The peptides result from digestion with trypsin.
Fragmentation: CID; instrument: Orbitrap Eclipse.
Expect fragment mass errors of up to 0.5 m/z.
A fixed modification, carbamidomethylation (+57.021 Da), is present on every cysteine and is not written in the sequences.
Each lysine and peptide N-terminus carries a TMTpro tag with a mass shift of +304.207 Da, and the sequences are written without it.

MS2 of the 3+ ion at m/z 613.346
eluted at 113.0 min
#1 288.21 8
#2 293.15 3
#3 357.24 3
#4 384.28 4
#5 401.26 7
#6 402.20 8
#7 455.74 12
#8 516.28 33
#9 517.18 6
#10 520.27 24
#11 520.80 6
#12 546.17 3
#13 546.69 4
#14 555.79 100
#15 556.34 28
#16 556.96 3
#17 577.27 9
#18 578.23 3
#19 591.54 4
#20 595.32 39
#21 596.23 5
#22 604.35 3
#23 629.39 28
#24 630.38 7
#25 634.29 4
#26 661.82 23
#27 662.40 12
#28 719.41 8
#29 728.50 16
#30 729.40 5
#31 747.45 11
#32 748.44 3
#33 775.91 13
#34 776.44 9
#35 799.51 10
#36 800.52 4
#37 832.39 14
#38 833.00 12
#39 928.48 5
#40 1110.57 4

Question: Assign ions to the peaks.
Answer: 288.21 [y2], 401.26 [y3], 516.28 [y4], 629.39 [y5], 728.50 [y6], 799.51 [y7], 928.48 [y8], 546.17 [y9++], 634.29 [b3], 747.45 [b4], 520.27 [b6++], 1110.57 [b7], 555.79 [b7++], 661.82 [b9++], 775.91 [b11++], 832.39 [b12++], 384.28 [y3-NH3], 455.74 [y8-H2O++ or b5++], 719.41 [b10++ or a4], 517.18 [y4 M+1], 630.38 [y5 M+1], 748.44 [b4 M+1], 800.52 [y7 M+1]

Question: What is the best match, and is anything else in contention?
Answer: EAELYEAVLDLLR 99%

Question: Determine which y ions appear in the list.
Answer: y2, y3, y4, y5, y6, y7, y8 and y9.